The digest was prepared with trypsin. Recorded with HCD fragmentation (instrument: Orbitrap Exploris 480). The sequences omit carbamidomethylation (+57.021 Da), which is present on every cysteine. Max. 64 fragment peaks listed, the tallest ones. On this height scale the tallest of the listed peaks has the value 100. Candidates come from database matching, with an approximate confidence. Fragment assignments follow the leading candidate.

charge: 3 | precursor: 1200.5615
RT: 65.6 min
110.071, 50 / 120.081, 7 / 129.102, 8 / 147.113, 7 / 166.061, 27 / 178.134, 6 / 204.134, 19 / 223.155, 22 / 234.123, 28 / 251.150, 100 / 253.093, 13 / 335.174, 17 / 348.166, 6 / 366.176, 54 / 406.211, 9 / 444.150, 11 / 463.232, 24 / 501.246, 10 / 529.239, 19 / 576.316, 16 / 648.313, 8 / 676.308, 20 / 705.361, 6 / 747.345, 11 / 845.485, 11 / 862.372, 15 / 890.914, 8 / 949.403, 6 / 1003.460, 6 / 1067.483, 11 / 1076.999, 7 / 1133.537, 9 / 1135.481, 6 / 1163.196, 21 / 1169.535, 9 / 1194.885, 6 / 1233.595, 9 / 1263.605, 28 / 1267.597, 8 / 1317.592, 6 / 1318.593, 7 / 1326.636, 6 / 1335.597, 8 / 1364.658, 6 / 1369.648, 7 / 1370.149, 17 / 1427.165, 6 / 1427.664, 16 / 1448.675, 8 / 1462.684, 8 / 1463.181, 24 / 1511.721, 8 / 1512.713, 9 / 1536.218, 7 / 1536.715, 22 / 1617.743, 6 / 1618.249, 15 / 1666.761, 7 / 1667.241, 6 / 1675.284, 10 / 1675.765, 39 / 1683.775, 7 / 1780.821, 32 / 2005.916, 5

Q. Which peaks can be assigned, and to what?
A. 147.113 = y1 +K; 204.134 = y2 +G; 335.174 = y3 +M; 406.211 = y4 +A; 463.232 = y5 +G; 576.316 = y6 +L; 705.361 = y7 +E; 1067.483 = y10 +CTT; 1263.605 = y12 +PV; 1364.658 = y13 +T; 1511.721 = y14 +F; 1683.775 = y16 +GD; 1780.821 = y17 +P; 890.914 = y17 2+; 1369.648 = y25 2+; 1427.165 = y26 2+ +D; 1462.684 = y27 2+ +A; 1536.218 = y28 2+ +F; 1617.743 = y29 2+ +Y; 251.150 = b2 +LH; 366.176 = b3 +D; 529.239 = b4 +Y; 676.308 = b5 +F; 747.345 = b6 +A; 862.372 = b7 +D; 949.403 = b8 +S; 1135.481 = b9 +W; 1335.597 = b11 +TV; 1448.675 = b12 +L; 129.102 = y1-H2O; 348.166 = b3-H2O; 1317.592 = b11-H2O; 223.155 = a2; 501.246 = a4; 648.313 = a5; 1194.885 = parent-NH3 3+; 253.093 = int HD; 110.071 = imm. H; 120.081 = imm. F; 1318.593 = b11-H2O isotope; 1370.149 = y25 2+ isotope; 1427.664 = y26 2+ isotope; 1463.181 = y27 2+ isotope; 1512.713 = y14 isotope; 1536.715 = y28 2+ isotope; 1618.249 = y29 2+ isotope

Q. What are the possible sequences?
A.
#1 LHDYFADSWTVLFSHPGDFTPVCTTELGAMGK (near certain)